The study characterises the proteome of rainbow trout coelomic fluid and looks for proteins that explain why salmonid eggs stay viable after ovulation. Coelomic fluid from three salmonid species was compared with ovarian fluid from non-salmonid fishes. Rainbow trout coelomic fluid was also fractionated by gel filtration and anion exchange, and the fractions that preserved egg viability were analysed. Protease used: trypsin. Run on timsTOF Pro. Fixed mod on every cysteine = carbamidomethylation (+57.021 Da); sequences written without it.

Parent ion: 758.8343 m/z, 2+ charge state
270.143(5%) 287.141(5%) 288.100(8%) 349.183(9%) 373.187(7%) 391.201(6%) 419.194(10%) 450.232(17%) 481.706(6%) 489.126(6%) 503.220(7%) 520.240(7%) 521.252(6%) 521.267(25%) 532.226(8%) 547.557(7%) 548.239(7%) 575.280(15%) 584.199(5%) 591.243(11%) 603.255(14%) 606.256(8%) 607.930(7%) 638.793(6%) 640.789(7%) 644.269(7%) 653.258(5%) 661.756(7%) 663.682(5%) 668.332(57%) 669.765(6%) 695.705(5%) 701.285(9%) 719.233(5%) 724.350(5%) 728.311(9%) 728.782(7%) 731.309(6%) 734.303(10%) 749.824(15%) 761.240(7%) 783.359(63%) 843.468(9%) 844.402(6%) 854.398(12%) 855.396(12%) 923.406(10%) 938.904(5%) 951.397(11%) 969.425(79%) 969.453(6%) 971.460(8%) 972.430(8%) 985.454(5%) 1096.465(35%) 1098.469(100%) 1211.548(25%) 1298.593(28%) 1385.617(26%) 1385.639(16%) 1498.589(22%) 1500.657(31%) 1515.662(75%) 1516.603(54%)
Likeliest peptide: MSSLEDADFATSSR (0.99)
Modifications: none; Calculated monoisotopic mass: 1515.6511 Da; Matched intensity: 51%; Cleavages seen: 11 of 13; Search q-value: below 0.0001
Marked peaks: 1098.469 y_10; 969.425 y_9; 783.359 y_7; 668.332 y_6; 1298.593 y_12; 1385.617 y_13; 1211.548 y_11; 521.267 y_5; 450.232 y_4; 749.824 p-H2O++; 855.396 y_8 iso1; 854.398 y_8; 419.194 b_4; 734.303 b_7; 349.183 y_3; 288.100 b_3-H2O; 548.239 b_5; 520.240 a_5; 640.789 y_12-H2O++; 391.201 a_4